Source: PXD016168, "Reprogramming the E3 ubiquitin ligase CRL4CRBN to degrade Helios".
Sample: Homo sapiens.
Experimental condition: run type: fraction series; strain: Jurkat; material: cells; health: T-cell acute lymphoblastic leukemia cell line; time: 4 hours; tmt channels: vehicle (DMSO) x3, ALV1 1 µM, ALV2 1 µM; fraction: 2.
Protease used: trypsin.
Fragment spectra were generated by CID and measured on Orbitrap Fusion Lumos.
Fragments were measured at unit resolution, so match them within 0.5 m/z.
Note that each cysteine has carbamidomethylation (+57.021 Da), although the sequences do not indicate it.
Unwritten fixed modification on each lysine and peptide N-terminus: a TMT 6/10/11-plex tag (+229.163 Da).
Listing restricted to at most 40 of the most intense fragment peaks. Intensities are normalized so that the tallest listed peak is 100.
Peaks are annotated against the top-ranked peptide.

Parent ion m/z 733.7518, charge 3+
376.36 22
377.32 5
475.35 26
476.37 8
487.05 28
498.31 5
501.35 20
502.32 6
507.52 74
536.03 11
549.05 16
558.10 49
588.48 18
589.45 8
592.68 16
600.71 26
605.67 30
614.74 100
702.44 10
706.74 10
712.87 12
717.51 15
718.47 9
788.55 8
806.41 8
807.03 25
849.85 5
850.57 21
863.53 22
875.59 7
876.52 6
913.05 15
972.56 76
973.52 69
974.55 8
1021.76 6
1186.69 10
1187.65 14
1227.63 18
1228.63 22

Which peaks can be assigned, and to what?
y1 376.36, y2 475.35, y3 588.48, y4 717.51, y5 788.55, y6 875.59, y7 972.56, y7²⁺ 487.05, y9 1186.69, y15²⁺ 849.85, b2 501.35, b8²⁺ 507.52, b9²⁺ 558.10, b10 1227.63, b10²⁺ 614.74, b12²⁺ 706.74, b14²⁺ 806.41, b8-H2O²⁺ 498.31, b9-H2O²⁺ 549.05, y1 M+1 377.32, y2 M+1 476.37, b2 M+1 502.32, y3 M+1 589.45, y4 M+1 718.47

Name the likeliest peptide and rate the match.
RDPGSVGDTIPSAELVK 99%

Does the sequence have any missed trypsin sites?
1 in total, after R1.